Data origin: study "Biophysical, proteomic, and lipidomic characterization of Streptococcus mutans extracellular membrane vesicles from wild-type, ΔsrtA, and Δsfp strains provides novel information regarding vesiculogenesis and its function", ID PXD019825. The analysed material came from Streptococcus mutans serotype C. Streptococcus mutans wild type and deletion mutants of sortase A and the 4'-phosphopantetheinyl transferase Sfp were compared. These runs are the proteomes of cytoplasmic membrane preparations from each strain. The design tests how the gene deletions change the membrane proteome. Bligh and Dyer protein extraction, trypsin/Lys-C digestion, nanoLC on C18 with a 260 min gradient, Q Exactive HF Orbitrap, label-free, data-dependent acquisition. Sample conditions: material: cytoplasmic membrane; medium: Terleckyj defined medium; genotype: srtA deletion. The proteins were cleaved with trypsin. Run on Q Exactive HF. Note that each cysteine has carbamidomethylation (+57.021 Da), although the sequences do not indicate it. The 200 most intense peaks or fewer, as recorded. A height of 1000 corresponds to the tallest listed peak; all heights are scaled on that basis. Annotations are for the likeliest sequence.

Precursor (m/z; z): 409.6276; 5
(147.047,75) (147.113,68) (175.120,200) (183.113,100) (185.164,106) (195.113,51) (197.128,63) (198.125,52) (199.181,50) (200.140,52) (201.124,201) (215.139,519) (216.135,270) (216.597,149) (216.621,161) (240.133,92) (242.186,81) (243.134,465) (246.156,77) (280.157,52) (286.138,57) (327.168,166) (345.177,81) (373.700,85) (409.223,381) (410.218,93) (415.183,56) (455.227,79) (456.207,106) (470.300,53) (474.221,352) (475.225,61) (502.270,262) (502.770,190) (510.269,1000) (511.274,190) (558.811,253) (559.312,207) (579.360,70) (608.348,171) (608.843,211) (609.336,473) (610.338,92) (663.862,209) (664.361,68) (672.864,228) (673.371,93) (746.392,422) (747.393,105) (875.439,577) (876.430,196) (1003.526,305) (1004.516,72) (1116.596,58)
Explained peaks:
ion	m/z
y(1)	175.120
y(2)	246.156
y(4)	510.269
y(5)	609.336
y(6)	746.392
y(6)++	373.700
y(7)	875.439
y(8)	1003.526
y(8)++	502.270
y(9)++	558.811
y(10)++	608.348
y(11)++	672.864
b(2)	216.135
b(3)	345.177
b(4)	474.221
y(11)-H2O++	663.862
b(2)-H2O	198.125
b(3)-H2O	327.168
b(4)-H2O	456.207
VT-H2O internal	183.113
VT internal	201.124
EI-CO internal	215.139
IK internal	242.186
EI internal	243.134
EVIK internal	470.300
b(4) iso1	475.225
y(8)++ iso1	502.770
y(4) iso1	511.274
y(9)++ iso1	559.312
y(5) iso1	610.338
y(11)-H2O++ iso1	664.361
y(11)++ iso1	673.371
y(6) iso1	747.393
Possible peptides:
1. SKEEILEVIKEHVTYAR (prob. 0.99)
Modified residues: none | Chemical formula: C91H150N24O29 | Mass error: +0.8 ppm | Backbone bonds with an ion: 13 of 16 | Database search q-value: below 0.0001 | Organism: Streptococcus mutans | Measured neutral mass: 2043.102 Da